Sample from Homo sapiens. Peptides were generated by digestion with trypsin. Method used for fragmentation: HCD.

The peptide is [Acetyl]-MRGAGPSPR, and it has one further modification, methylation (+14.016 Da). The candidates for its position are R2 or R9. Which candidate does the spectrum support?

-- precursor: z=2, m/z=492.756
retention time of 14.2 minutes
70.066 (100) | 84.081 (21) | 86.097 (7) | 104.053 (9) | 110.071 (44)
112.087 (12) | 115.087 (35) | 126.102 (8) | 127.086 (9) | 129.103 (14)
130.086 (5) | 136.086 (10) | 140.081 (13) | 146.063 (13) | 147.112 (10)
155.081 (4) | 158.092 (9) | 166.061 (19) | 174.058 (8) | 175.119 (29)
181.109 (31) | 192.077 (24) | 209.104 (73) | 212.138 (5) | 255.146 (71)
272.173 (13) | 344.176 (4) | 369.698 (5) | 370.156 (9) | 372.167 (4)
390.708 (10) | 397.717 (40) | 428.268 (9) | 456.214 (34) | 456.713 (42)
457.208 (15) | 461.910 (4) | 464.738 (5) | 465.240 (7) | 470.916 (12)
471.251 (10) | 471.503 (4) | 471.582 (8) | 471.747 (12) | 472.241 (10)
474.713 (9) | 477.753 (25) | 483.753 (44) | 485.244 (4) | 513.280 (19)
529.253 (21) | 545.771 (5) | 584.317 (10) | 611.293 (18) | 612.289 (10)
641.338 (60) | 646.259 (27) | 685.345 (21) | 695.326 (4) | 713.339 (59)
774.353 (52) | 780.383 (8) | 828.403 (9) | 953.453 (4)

The modification is assigned to R2: [Acetyl]-MR[Methyl]GAGPSPR. R2 fits y1+ at 175.119, y7+ at 641.338 and b7+ at 713.339; the alternative, R9, fails to.

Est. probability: 99%
Assignments: imm. P 70.066; imm. M 104.053; imm. R-NH3 112.087; internal GP-CO 127.086; a1+ 146.063; internal GP 155.081; y1-NH3+ 158.092; b1+ 174.058; y1+ 175.119; y2-NH3+ 255.146; y2+ 272.173; b2+ 344.176; y8-NH3++ 397.717; b4+ 472.241; prec-H2O++ 483.753; y5+ 513.280; b5+ 529.253; y6+ 584.317; y7+ 641.338; a7+ 685.345; b7-H2O+ 695.326; b7+ 713.339